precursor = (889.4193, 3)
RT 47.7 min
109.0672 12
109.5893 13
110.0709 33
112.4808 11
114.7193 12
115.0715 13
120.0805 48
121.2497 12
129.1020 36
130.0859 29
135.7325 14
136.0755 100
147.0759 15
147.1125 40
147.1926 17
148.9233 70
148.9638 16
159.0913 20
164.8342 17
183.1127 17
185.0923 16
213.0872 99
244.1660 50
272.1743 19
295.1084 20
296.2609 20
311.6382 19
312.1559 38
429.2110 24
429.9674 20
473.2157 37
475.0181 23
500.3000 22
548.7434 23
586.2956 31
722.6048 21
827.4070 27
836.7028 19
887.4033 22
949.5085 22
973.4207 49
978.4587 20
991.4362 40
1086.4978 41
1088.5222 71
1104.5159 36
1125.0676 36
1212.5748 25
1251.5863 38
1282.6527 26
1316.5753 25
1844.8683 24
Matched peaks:
110.0709 → H immonium
120.0805 → F immonium
129.1020 → y1-18
130.0859 → y1-17
136.0755 → Y immonium
147.1125 → y1
159.0913 → W immonium
185.0923 → int(PD-28)
213.0872 → int(PD)
312.1559 → int(PDV)
473.2157 → b4
586.2956 → b5
827.4070 → y7
973.4207 → b9-18
991.4362 → b9
1086.4978 → b10-18
1088.5222 → y10
1104.5159 → b10
1251.5863 → y11
1316.5753 → b12
Possible peptides: {"ATYHLC[Carbamidomethyl]GTSLPDVYGGFGTNFAW[Trp->Kynurenin]K": "very low, 35%", "something unlisted": "medium, 65%"}

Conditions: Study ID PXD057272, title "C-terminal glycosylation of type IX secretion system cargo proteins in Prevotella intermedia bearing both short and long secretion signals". Sample source (organism): Prevotella intermedia ATCC 25611 = DSM 20706. Sample conditions: strain: ATCC 25611; medium: brain-heart infusion and tryptic soy broth with hemin, vitamin K and cysteine; time: 24 h growth. The peptides result from digestion with trypsin. The data come from Orbitrap Fusion Lumos.